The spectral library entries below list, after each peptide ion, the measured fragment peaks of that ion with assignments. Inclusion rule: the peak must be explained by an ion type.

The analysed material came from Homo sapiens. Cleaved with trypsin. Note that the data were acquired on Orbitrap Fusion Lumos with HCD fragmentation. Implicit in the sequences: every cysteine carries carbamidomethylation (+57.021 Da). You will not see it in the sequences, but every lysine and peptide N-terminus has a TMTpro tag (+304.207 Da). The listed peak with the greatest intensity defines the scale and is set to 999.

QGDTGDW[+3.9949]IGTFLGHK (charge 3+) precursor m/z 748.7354
110.071	171	immonium H
120.081	346	immonium F
294.693	395	y2^2+
305.214	201	tag ion
323.204	173	y3^2+
379.746	178	y4^2+
433.273	187	b1
451.320	999	y1
532.315	144	y7^2+
588.379	332	y2
605.322	388	b3
645.400	919	y3
706.369	226	b4
758.485	298	y4
763.391	138	b5
878.418	433	b6
905.552	197	y5
1063.621	355	y7
1068.492	626	b7
1181.575	164	b8
1238.597	135	b9
1322.624	113	b10-NH3
1656.813	93	b13
Match confidence: good

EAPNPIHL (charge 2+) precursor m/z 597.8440
110.072	369	immonium H
212.103	86	int. PN
251.150	131	y2-H2O
269.161	623	y2
305.215	26	tag ion
348.203	23	int. PIH
434.258	126	b1
477.301	21	a2
479.298	50	y4
505.295	388	b2
532.297	35	b7^2+
602.348	19	b3
688.396	61	a4
690.394	26	y6
699.366	12	b4-NH3
716.391	999	b4
761.431	14	y7
785.449	13	a5
813.443	113	b5
898.532	172	a6
909.501	17	b6-NH3
926.527	292	b6
Match confidence: firm

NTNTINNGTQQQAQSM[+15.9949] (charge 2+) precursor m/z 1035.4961
166.053	316	y1
189.087	114	y2-CH4SO
200.103	128	int. QA
235.075	108	y2-H2O
253.085	913	y2
257.124	174	int. QQ
287.135	72	int. GTQ
328.162	165	int. QQA
363.133	379	y3-H2O
364.117	285	y3-NH3
381.144	198	y3
419.258	276	b1
434.170	99	y4-H2O
452.181	167	y4
520.306	146	b2
562.229	84	y5-H2O
580.240	80	y5
634.349	378	b3
690.288	82	y6-H2O
707.401	134	a4
717.386	127	b4-H2O
735.396	735	b4
820.485	205	a5
830.470	219	b5-H2O
831.458	81	b5-NH3
848.480	999	b5
962.523	640	b6
1059.540	102	b7-NH3
1076.566	505	b7
1133.587	249	b8
1206.639	73	a9
1216.623	102	b9-H2O
1217.612	161	b9-NH3
1234.635	421	b9
1344.682	125	b10-H2O
1345.670	196	b10-NH3
1362.693	360	b10
1473.727	149	b11-NH3
1490.751	259	b11
1601.783	106	b12-NH3
1618.809	155	b12
Match confidence: firm

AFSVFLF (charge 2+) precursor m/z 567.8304
120.081	821	immonium F
166.086	88	y1
279.170	201	y2
305.215	47	tag ion
376.251	110	b1
523.320	102	b2
592.342	226	b3-H2O
610.352	664	b3
681.424	191	a4
691.409	209	b4-H2O
709.420	999	b4
828.493	114	a5
856.488	487	b5
Match confidence: firm